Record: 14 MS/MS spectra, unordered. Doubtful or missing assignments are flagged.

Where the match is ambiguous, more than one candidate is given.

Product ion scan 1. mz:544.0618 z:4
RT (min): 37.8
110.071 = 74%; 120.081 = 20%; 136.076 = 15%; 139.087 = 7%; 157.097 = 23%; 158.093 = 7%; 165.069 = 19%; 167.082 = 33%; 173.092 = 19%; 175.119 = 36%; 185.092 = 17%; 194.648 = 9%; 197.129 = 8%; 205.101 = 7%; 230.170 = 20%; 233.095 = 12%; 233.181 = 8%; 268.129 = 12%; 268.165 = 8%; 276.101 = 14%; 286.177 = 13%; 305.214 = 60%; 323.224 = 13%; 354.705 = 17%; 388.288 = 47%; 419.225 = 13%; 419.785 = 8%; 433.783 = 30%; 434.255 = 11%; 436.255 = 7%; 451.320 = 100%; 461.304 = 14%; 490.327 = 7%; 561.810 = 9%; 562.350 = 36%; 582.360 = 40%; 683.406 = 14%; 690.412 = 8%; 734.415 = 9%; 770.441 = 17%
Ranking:
#1 M[+15.9949]QK[+304.2071]EITALAPSTMK[+304.2071], 0.99
Formula: C82[13C]14H167N19[15N]4O28S2
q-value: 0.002
Observed mass: 2172.218 Da
Matched peaks: y1 451.320 | y2 582.360 | y3 683.406 | y4 770.441 | b2 276.101 | b3++ 354.705 | b4++ 419.225 | b7++ 561.810 | internal-ITA-H2O 268.165 | internal-ITA 286.177 | internal-QK[+304.2071]E 690.412 | intact tag 305.214

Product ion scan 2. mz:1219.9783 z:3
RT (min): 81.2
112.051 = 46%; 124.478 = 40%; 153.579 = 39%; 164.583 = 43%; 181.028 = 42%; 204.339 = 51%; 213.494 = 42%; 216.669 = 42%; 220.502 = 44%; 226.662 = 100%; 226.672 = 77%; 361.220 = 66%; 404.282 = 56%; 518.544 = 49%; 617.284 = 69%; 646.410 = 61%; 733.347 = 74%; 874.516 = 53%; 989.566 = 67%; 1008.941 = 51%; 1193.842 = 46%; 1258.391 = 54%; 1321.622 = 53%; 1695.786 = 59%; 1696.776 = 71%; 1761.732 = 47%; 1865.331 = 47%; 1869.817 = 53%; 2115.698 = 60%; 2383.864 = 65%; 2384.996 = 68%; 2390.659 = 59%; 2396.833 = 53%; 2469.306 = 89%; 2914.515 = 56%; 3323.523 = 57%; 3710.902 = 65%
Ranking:
#1 [+304.2071]-VLELDNVK[+304.2071]SEIIPMFSNLASDEQDSVR selected as M+1, 0.70
#2 [+304.2071]-VLELDN[+0.9840]VK[+304.2071]SEIIPMFSNLASDEQDSVR, 0.15
Observed mass: 3656.913 Da (M+1 peak)
Matched peaks, assuming the first: y3 361.220 | y6 733.347 | y11++ 617.284 | y15 1695.786 | b1 404.282 | b3 646.410 | b5 874.516 | y15 isotope 1696.776

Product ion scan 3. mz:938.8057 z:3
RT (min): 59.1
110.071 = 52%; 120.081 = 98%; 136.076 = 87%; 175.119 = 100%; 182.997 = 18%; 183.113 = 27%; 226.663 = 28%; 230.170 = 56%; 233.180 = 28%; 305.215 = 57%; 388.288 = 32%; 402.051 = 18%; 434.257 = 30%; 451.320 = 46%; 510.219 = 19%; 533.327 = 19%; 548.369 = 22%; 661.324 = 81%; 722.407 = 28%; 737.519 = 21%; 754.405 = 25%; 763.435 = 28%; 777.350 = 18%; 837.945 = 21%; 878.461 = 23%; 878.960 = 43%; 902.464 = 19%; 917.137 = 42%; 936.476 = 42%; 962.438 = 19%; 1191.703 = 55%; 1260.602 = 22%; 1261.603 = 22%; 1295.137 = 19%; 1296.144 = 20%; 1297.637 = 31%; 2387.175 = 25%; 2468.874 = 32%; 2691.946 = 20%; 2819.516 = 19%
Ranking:
#1 [+304.2071]-EVMVDDRLVTM[+15.9949]QIWDTAGQER selected as M+2, 0.90
Formula: C113[13C]7H195N31[15N]2O40S2
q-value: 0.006
Observed mass: 2813.395 Da (M+2 peak)
Matched peaks: y1 175.119 | y6 661.324 | y8 962.438 | b1 434.257 | b2 533.327 | b4 763.435 | b5 878.461 | intact tag 305.215

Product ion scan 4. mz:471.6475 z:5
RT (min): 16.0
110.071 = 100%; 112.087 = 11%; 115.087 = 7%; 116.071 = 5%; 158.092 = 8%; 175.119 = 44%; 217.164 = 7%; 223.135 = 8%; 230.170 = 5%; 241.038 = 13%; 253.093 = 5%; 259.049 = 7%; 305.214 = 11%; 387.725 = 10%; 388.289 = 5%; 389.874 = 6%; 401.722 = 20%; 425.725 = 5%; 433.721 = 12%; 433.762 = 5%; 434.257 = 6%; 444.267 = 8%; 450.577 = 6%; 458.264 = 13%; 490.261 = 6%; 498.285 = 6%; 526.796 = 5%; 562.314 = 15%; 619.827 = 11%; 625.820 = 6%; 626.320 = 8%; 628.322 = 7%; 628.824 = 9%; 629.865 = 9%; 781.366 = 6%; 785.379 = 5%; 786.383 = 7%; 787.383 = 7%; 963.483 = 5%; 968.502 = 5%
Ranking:
#1 [+304.2071]-RM[+15.9949]EELHN[+0.9840]QEMQK[+304.2071]R, 0.95
Formula: C85[13C]14H166N26[15N]4O31S2
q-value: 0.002
Observed mass: 2353.201 Da
Matched peaks: y1 175.119 | y4++ 433.762 | y5++ 498.285 | y6++ 562.314 | y7++ 619.827 | b4++ 433.721 | b5++ 490.261 | y1-NH3 158.092 | internal-HN[+0.9840] 253.093 | H immonium 110.071 | R-NH3 immonium 112.087 | intact tag 305.214

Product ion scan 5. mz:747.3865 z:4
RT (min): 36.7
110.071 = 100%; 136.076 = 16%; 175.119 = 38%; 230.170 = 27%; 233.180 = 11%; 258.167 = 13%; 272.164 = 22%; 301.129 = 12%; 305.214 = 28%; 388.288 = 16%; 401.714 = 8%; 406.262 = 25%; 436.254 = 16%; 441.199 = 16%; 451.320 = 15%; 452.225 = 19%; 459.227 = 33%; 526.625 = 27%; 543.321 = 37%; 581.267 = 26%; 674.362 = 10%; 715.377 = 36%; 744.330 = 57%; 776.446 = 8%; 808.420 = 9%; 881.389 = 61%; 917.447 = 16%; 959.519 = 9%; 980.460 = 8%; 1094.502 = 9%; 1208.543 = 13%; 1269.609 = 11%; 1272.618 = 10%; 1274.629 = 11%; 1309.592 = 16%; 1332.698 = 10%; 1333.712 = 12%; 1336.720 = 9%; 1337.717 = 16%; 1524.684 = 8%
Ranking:
#1 [+304.2071]-THMQDLK[+304.2071]DVTNNVHYENYR selected as M+1, 0.99
Formula: C117[13C]14H203N33[15N]4O40S
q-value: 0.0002
Observed mass: 2985.517 Da (M+1 peak)
Matched peaks: y1 175.119 | y3 452.225 | y4 581.267 | y5 744.330 | y6 881.389 | y6++ 441.199 | y7 980.460 | y8 1094.502 | y9 1208.543 | y10 1309.592 | b1 406.262 | b2 543.321 | b2++ 272.164 | b3 674.362 | b4++ 401.714 | b5 917.447 | b5++ 459.227 | b8+++ 526.625 | internal-HY 301.129 | internal-DLK[+304.2071]D 776.446 | H immonium 110.071 | Y immonium 136.076 | intact tag 305.214

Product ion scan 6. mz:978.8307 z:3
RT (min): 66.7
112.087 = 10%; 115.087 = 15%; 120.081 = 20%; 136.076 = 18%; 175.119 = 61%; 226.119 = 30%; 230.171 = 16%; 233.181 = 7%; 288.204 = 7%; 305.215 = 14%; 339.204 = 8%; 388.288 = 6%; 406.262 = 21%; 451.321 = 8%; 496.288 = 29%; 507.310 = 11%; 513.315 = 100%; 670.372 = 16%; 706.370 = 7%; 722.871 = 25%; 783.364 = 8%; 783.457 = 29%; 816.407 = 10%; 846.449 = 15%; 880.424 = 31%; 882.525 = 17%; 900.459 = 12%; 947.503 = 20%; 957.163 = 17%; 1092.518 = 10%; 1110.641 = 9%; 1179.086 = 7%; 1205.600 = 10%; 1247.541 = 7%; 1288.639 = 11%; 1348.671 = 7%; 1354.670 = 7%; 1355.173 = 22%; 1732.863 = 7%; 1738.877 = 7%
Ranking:
#1 [+304.2071]-TTYLVLDEADRM[+15.9949]LDMGFEPQIR selected as M+1, 0.98
Formula: C122[13C]7H206N30[15N]2O41S2
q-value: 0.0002
Observed mass: 2933.470 Da (M+1 peak)
Matched peaks: y1 175.119 | y2 288.204 | y4 513.315 | y7 846.449 | y9 1092.518 | y10 1205.600 | b1 406.262 | b2 507.310 | b3 670.372 | b4 783.457 | b5 882.525 | b7 1110.641 | y4-NH3 496.288 | y11-CH4SO 1288.639 | p-CH4SO+++ 957.163 | internal-PQ 226.119 | internal-PQI 339.204 | R-NH3 immonium 112.087 | F immonium 120.081 | Y immonium 136.076 | intact tag 305.215

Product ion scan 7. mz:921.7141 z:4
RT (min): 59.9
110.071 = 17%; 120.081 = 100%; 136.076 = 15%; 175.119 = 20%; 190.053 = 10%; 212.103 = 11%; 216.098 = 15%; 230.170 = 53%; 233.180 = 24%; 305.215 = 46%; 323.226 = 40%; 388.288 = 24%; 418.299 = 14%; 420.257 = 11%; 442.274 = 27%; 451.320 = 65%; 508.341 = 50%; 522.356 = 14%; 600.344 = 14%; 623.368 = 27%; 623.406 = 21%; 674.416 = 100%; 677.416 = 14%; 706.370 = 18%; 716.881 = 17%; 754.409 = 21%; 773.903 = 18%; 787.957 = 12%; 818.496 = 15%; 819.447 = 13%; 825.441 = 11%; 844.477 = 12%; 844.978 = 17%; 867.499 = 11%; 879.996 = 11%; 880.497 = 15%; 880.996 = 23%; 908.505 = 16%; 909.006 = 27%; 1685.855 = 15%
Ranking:
#1 [+304.2071]-SRGFGFVTFENIDDAK[+304.2071]DAM[+15.9949]MAMN[+0.9840]GK[+304.2071] selected as M+2, 0.75
Observed mass: 3682.827 Da (M+2 peak)
Matched peaks: y1 451.320 | y2 508.341 | y3 623.368 | y4 754.409 | y5 825.441 | b10++ 716.881 | b11++ 773.903 | F immonium 120.081 | intact tag 305.215

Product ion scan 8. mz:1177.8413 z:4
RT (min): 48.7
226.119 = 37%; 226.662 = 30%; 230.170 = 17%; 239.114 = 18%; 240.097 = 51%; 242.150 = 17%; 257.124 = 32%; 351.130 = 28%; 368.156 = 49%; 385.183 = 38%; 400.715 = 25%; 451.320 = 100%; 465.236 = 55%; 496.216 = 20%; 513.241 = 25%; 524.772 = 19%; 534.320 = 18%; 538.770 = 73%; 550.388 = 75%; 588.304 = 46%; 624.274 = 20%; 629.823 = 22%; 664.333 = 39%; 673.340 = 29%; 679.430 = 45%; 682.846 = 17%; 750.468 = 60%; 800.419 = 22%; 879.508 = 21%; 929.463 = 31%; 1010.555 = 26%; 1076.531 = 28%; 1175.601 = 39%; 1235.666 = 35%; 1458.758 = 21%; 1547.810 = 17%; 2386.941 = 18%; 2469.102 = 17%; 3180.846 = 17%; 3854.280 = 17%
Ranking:
#1 [+304.2071]-TQHEEFVTSLAQQQQQQQQQQQQLQM[+15.9949]PQMEAEVK[+304.2071] selected as M+1, 0.65
Observed mass: 4707.336 Da (M+1 peak)
Matched peaks: y1 451.320 | y2 550.388 | y3 679.430 | y4 750.468 | y5 879.508 | y6 1010.555 | y8 1235.666 | b2 534.320 | b4 800.419 | b4++ 400.715 | b5 929.463 | b5++ 465.236 | b6 1076.531 | b6++ 538.770 | b7 1175.601 | b7++ 588.304 | b11 1547.810 | y9-H2O++ 682.846 | b8-H2O++ 629.823 | b9-H2O++ 673.340 | b10-H2O 1458.758 | internal-PQ 226.119 | internal-QL 242.150 | internal-QQ 257.124 | internal-QQQ 385.183 | internal-QQQQ 513.241

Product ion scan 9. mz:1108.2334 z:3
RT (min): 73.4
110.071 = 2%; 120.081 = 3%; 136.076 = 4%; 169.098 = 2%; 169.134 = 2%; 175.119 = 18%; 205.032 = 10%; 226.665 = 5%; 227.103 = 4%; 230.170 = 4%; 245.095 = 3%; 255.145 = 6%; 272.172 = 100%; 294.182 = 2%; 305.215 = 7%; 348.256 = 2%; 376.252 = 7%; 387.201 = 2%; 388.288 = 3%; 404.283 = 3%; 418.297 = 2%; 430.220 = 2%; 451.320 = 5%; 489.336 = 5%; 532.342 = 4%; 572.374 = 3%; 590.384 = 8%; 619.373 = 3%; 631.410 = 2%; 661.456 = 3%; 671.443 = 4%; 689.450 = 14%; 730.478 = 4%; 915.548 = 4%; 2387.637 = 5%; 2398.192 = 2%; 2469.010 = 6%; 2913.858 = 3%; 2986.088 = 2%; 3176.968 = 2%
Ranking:
#1 [+304.2071]-ALTVPELTQQMFDSK[+304.2071]NMM[+15.9949]AACDPR selected as M+1, 0.30
#2 [+304.2071]-ALTVPELTQQMFDSK[+304.2071]NM[+15.9949]MAACDPR selected as M+1, 0.30
#3 [+304.2071]-ALTVPELTQQM[+15.9949]FDSK[+304.2071]NMMAACDPR selected as M+1, 0.25
Observed mass: 3321.678 Da (M+1 peak)
Matched peaks, assuming the first: y1 175.119 | y2 272.172 | y3 387.201 | b1 376.252 | b2 489.336 | b3 590.384 | b4 689.450 | b6 915.548 | y2-NH3 255.145 | b3-H2O 572.374 | b4-H2O 671.443 | a1 348.256 | a4 661.456 | internal-PE 227.103 | F immonium 120.081 | intact tag 305.215

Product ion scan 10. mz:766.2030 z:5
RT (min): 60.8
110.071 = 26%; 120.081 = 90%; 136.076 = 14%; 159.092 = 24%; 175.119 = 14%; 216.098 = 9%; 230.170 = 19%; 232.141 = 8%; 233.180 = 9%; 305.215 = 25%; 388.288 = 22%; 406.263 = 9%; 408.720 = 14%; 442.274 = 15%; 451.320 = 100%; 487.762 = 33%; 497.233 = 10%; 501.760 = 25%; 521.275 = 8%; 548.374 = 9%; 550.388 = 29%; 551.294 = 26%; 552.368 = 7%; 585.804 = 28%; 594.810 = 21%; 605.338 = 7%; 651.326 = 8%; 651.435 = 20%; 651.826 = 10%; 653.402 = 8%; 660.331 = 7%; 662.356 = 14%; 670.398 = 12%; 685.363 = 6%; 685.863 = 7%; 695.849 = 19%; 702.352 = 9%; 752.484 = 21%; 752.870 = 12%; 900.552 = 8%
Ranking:
#1 [+304.2071]-HYGPGWVSMANAGK[+304.2071]DTN[+0.9840]GSQFFITTVK[+304.2071], 0.75
#2 [+304.2071]-HYGPGWVSMANAGK[+304.2071]DTNGSQFFITTVK[+304.2071] selected as M+1, 0.05
Observed mass: 3825.979 Da
Matched peaks, assuming the first: y1 451.320 | y2 550.388 | y3 651.435 | y4 752.484 | b1 442.274 | b2 605.338 | b3 662.356 | b5++ 408.720 | b6++ 501.760 | b7++ 551.294 | b8++ 594.810 | b9++ 660.331 | b10++ 695.849 | b11++ 752.870 | b8-H2O++ 585.804 | b9-H2O++ 651.326 | internal-SQ 216.098 | H immonium 110.071 | F immonium 120.081 | Y immonium 136.076 | W immonium 159.092 | intact tag 305.215 | b9-H2O++ isotope 651.826

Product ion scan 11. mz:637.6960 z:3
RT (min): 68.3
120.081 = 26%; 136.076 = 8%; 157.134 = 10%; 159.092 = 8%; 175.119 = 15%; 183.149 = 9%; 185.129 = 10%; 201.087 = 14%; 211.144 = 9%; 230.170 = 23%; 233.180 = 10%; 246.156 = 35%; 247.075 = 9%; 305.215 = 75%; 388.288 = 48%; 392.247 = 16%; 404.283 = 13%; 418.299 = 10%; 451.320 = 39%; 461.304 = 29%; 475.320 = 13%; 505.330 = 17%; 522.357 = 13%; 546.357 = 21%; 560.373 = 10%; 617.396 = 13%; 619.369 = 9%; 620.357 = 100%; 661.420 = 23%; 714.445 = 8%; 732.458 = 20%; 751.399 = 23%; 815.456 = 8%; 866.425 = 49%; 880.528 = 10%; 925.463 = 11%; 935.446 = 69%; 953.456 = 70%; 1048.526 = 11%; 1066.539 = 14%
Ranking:
#1 [+304.2071]-SLDMDSIIAE[-18.0106]VK[+304.2071], 0.85
Formula: C72[13C]14H145N15[15N]4O26S
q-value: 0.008
Observed mass: 1910.066 Da
Matched peaks: y1 451.320 | y3 661.420 | y4 732.458 | b1 392.247 | b2 505.330 | b3 620.357 | b4 751.399 | b5 866.425 | b6 953.456 | b7 1066.539 | y4-H2O 714.445 | b6-H2O 935.446 | b7-H2O 1048.526 | a6 925.463 | internal-IA-CO 157.134 | internal-IA 185.129 | internal-DM 247.075 | intact tag 305.215

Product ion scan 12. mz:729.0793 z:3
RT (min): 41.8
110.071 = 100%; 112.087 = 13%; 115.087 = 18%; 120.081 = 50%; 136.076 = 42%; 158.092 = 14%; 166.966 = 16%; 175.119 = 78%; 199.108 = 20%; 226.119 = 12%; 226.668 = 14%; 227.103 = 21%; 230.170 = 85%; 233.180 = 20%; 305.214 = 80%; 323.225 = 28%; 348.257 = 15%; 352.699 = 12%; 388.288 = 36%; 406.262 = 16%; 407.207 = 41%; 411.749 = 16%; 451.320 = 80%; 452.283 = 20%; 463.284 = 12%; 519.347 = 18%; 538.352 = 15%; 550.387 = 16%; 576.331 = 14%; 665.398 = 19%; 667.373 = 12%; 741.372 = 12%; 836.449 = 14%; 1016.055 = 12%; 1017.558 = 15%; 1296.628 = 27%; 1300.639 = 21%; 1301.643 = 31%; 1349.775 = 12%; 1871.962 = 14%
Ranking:
#1 [+304.2071]-TIAMDGTEGLVRGQK[+304.2071] selected as M+1, 0.40
#2 [+304.2071]-TIAMDGTEGLVRGQ[+0.9840]K[+304.2071], 0.15
Observed mass: 2184.216 Da (M+1 peak)
Matched peaks, assuming the first: y1 451.320 | b1 406.262 | b2 519.347 | b5 836.449 | R-NH3 immonium 112.087 | intact tag 305.214

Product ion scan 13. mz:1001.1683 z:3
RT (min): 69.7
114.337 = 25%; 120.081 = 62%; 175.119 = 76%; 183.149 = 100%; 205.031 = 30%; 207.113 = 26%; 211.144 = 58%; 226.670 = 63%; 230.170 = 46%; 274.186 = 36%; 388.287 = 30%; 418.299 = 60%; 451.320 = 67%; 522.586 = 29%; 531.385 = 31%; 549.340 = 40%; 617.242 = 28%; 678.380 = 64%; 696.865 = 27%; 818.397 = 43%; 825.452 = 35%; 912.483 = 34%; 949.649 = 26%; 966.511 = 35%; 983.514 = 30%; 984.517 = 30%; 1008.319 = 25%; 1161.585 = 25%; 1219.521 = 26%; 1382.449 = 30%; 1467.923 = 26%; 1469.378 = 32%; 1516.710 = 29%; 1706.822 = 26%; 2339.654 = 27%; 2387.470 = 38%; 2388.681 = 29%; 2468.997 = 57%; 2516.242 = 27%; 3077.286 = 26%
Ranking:
#1 [+304.2071]-IMEFSAPLPLENETEISESGM[+15.9949]TVR selected as M+1, 0.85
Formula: C123[13C]7H211N29[15N]2O45S2
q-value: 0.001
Observed mass: 3000.483 Da (M+1 peak)
Matched peaks: y1 175.119 | y2 274.186 | b1 418.299 | b2 549.340 | b3 678.380 | b4 825.452 | b5 912.483 | b6 983.514 | y8-CH4SO 818.397 | F immonium 120.081 | b6 isotope 984.517

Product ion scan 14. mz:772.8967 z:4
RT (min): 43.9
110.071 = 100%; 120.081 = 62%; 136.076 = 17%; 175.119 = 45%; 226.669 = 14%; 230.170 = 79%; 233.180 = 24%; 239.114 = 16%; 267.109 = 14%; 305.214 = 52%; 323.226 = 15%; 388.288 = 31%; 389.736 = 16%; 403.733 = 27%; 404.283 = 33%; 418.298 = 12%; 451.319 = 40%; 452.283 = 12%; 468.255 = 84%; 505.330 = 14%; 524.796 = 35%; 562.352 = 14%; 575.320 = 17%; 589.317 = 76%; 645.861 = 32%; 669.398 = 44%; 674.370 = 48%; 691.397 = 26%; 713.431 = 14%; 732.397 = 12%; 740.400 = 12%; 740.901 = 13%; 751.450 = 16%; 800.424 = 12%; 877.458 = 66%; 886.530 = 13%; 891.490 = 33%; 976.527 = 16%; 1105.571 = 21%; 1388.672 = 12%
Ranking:
#1 [+304.2071]-VTGEADVEFATHEEAVAAM[+15.9949]SK[+304.2071]DR selected as M+1, 0.90
Formula: C119[13C]14H213N31[15N]4O46S
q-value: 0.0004
Observed mass: 3087.558 Da (M+1 peak)
Matched peaks: y1 175.119 | b1 404.283 | b2 505.330 | b3 562.352 | b4 691.397 | b6 877.458 | b7 976.527 | b8 1105.571 | H immonium 110.071 | F immonium 120.081 | intact tag 305.214

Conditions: The sample originates from Homo sapiens. Recorded for this sample: strain: LNCaP; material: nuclear lysate. Proteolysis was carried out with trypsin. Peptides were fragmented with HCD and the spectra were recorded on Orbitrap Exploris 480.